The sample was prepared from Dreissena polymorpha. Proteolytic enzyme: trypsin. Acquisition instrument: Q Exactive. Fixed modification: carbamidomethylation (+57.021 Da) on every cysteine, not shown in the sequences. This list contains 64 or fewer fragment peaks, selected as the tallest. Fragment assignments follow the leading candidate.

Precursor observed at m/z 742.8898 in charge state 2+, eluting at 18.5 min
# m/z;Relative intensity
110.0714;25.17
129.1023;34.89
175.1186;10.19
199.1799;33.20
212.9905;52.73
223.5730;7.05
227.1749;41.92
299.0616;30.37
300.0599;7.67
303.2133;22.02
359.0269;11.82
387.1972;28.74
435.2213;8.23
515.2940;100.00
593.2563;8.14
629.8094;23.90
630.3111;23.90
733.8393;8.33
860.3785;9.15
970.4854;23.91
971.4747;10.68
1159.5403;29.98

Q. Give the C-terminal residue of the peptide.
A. Lysine, i.e. K.

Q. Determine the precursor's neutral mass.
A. That works out to 1483.765 Da: (m/z − 1.00728) × 2.

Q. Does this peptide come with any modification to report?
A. No, there is none to report.

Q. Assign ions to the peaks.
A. y4 at 515.2940, b2 at 227.1749, y1-18 at 129.1023, a2 at 199.1799, y10 at 1159.5403, b9 at 970.4854, y11(2+) at 629.8094, y5 at 630.3111, y2 at 303.2133, y7 at 860.3785

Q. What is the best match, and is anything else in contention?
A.
1. ILVGNKDDDPDRK: 99%

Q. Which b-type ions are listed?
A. b2 and b9.